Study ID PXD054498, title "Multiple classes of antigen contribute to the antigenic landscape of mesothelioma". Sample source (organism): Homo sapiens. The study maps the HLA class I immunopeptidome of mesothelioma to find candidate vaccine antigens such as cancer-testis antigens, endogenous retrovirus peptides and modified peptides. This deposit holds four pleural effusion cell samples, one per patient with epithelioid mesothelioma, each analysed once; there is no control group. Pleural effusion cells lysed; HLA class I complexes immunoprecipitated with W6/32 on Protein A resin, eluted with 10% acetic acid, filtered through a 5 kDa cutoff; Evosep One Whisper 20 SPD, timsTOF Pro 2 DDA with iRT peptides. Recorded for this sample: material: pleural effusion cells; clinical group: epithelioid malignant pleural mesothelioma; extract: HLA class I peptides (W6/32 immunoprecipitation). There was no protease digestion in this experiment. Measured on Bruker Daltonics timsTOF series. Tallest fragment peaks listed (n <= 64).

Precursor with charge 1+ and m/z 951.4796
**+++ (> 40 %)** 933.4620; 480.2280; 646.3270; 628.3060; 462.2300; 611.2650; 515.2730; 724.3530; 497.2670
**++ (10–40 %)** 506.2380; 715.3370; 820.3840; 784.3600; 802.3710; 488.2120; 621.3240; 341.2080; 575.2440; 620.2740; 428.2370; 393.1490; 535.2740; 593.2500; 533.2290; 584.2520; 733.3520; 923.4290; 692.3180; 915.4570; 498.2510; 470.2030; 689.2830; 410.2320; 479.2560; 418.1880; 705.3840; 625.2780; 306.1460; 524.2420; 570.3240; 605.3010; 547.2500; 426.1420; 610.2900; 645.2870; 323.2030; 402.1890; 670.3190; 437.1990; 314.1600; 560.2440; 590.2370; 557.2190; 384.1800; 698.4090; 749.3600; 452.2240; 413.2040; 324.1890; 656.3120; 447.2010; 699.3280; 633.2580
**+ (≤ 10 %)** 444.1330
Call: QVISSMSSL (very high)
Precursor mass error: -2.1 ppm
Cleavages seen: 7 of 8
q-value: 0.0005
Protein match: Protein furry homolog (FRY, Q5TBA9)
Residues: 108-116
Protein's organism: Homo sapiens
Residues the ladder does not order: Q1-V2
Assigned peaks: 341.21 (b(3)), 410.23 (b(4)-H2O), 428.24 (b(4)), 437.20 (y(4)), 497.27 (b(5)-H2O), 498.25 (b(5)-NH3), 506.24 (y(5)-H2O), 515.27 (b(5)), 524.24 (y(5)), 593.25 (y(6)-H2O), 611.27 (y(6)), 628.31 (b(6)-H2O), 646.33 (b(6)), 715.34 (b(7)-H2O), 724.35 (y(7)), 733.35 (b(7)), 802.37 (b(8)-H2O), 820.38 (b(8)), 933.46 (parent-H2O)